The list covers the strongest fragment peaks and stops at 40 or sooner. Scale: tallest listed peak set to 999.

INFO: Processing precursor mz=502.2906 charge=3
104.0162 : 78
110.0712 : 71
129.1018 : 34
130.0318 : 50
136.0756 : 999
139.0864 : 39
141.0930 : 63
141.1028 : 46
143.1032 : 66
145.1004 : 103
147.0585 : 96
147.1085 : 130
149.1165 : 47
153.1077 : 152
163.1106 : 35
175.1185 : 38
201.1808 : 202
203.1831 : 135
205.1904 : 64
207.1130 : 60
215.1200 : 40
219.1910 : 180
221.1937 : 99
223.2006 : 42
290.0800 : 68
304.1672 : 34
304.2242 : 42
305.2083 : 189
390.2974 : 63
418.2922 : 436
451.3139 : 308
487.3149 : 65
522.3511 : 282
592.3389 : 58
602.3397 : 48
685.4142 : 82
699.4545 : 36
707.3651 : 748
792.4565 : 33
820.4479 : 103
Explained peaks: 451.3139 [y1] | 522.3511 [y2] | 685.4142 [y3] | 418.2922 [b1] | 707.3651 [b3] | 820.4479 [b4] | 390.2974 [a1] | 792.4565 [a4] | 290.0800 [int. C[+57.0215]E] | 136.0756 [immonium Y] | 305.2083 [intact tag]
Top hit: [+304.2054]-IC[+57.0215]ELYAK[+304.2054] - high, 95%
Modified residues: an iTRAQ 8-plex tag on the N-terminus, carbamidomethylation on C2 and an iTRAQ 8-plex tag on K7
Intensity explained: 61%
Cleavages seen: 5 of 6
Stretches of unproven order: C2-E3

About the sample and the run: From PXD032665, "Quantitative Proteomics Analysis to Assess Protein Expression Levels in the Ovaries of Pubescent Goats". The material is from Capra hircus. Recorded for this sample: strain: Anhui white goat; material: ovary; itraq mix: prepubertal and pubertal ovaries. Digestion protease: trypsin. MS/MS acquired on Q Exactive HF.